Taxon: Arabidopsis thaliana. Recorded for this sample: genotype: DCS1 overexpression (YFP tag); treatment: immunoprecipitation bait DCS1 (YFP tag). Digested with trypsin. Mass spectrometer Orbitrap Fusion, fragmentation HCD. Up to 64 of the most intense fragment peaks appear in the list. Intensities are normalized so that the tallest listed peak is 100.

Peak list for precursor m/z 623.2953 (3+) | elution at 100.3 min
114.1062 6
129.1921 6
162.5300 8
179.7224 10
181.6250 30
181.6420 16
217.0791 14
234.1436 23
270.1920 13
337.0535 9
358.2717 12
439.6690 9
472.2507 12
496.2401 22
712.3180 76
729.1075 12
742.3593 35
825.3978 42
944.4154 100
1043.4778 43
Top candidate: SDLRPMEDVLSEFDSK (probable, 90%)
Formula: C79H126N20O30S
Calculated monoisotopic mass: 1866.8669 Da
Precursor mass error: -1.5 ppm
Cleavages seen: 6 of 15
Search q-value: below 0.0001
Observed mass: 1866.864 Da
Fragment matches: y2+ = 234.1436, int(LR) = 270.1920, b4+ = 472.2507, y4+ = 496.2401, y6+ = 712.3180, y7+ = 825.3978, b8+ = 944.4154, b9+ = 1043.4778